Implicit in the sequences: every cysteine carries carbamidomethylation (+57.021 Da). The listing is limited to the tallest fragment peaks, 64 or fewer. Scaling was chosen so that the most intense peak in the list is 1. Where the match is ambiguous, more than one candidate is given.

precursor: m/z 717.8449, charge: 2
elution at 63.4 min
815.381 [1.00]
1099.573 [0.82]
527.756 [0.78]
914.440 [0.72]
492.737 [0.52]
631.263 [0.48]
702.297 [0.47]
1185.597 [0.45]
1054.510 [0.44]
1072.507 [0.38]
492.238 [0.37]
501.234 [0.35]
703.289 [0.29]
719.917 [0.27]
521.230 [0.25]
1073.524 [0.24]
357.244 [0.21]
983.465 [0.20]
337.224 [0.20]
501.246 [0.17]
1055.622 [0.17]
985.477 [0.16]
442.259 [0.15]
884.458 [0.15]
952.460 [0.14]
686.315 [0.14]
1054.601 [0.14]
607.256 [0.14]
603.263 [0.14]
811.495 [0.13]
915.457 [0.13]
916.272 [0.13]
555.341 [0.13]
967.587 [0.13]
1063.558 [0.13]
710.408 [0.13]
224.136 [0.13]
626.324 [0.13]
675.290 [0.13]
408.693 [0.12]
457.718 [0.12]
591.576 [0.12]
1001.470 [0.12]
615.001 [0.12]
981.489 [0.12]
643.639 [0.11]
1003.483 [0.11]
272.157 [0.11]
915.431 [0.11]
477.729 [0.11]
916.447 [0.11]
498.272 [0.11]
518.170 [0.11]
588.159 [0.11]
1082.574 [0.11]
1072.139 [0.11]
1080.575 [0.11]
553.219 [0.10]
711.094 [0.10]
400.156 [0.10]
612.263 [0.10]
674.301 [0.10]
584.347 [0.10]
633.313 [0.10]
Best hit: HCGYLALVSALAC
Estimated probability: 0.99
Next best: none found
Formula: C62H99N17O18S2
Theoretical neutral mass: 1433.6795 Da
Explained intensity: 46%
Bonds covered: 9 of 12
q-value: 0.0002
Observed mass: 1433.675 Da
Annotated peaks:
815.381 [1.00] [b7+]
1099.573 [0.82] [unknown]
527.756 [0.78] [b10-H2O++]
914.440 [0.72] [b8+]
492.737 [0.52] [unknown]
631.263 [0.48] [b5+]
702.297 [0.47] [b6+]
1185.597 [0.45] [b11+]
1054.510 [0.44] [b10-H2O+]
1072.507 [0.38] [b10+]
492.238 [0.37] [b9-H2O++]
501.234 [0.35] [unknown]
703.289 [0.29] [unknown]
719.917 [0.27] [unknown]
521.230 [0.25] [y5+]
1073.524 [0.24] [unknown]
357.244 [0.21] [unknown]
983.465 [0.20] [b9-H2O+]
337.224 [0.20] [unknown]
501.246 [0.17] [b9++]
1055.622 [0.17] [unknown]
985.477 [0.16] [unknown]
442.259 [0.15] [unknown]
884.458 [0.15] [unknown]
952.460 [0.14] [unknown]
686.315 [0.14] [unknown]
1054.601 [0.14] [unknown]
607.256 [0.14] [unknown]
603.263 [0.14] [a5+]
811.495 [0.13] [unknown]
915.457 [0.13] [unknown]
916.272 [0.13] [unknown]
555.341 [0.13] [unknown]
967.587 [0.13] [unknown]
1063.558 [0.13] [unknown]
710.408 [0.13] [unknown]
224.136 [0.13] [unknown]
626.324 [0.13] [unknown]
675.290 [0.13] [unknown]
408.693 [0.12] [unknown]
457.718 [0.12] [unknown]
591.576 [0.12] [unknown]
1001.470 [0.12] [b9+]
615.001 [0.12] [unknown]
981.489 [0.12] [unknown]
643.639 [0.11] [unknown]
1003.483 [0.11] [unknown]
272.157 [0.11] [internal-SAL]
915.431 [0.11] [unknown]
477.729 [0.11] [unknown]
916.447 [0.11] [unknown]
498.272 [0.11] [unknown]
518.170 [0.11] [b4+]
588.159 [0.11] [unknown]
1082.574 [0.11] [unknown]
1072.139 [0.11] [unknown]
1080.575 [0.11] [y10+]
553.219 [0.10] [unknown]
711.094 [0.10] [unknown]
400.156 [0.10] [unknown]
612.263 [0.10] [unknown]
674.301 [0.10] [a6+]
584.347 [0.10] [unknown]
633.313 [0.10] [unknown]

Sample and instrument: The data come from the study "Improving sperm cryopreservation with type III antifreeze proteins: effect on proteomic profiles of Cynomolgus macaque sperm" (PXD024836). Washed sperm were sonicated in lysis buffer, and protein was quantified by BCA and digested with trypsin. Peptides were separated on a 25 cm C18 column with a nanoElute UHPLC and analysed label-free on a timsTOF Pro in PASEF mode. Sample details: organism: Macaca fascicularis; material: sperm. Proteins were cut into peptides with trypsin. These spectra were measured on timsTOF Pro.